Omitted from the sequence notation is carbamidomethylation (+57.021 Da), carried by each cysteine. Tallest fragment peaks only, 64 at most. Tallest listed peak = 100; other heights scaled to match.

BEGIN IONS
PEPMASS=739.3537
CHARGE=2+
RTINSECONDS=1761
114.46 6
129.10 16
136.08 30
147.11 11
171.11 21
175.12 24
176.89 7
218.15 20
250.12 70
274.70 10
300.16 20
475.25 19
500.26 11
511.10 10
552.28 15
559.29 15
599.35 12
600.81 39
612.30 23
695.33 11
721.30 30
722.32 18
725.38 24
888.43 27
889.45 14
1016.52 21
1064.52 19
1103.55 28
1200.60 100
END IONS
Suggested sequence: NYPSQYLHYHR (0.99)
Mods: none
Bond coverage: 8 of 10
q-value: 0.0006
Explained peaks: {"imm Y": 136.08, "y1": 175.12, "a2": 250.12, "y3": 475.25, "y8²⁺": 552.28, "y9²⁺": 600.81, "y4": 612.30, "y5": 725.38, "y6": 888.43, "y7": 1016.52, "y8": 1103.55, "y9": 1200.60}

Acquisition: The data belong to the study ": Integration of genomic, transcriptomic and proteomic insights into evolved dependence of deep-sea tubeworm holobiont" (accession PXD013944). Metaproteomic profiling of the symbiont-bearing trophosome of a methane-seep tubeworm, integrated with symbiont genome and holobiont transcriptome data, to study host-symbiont interdependence. Trophosome tissue from three individuals served as replicates; there are no experimental treatment groups. Experimental condition: organism: Paraescarpia echinospica with endosymbiont; material: trophosome; setting: deep-sea cold seep. Proteolysis: trypsin. The mass spectrometer was LTQ Orbitrap.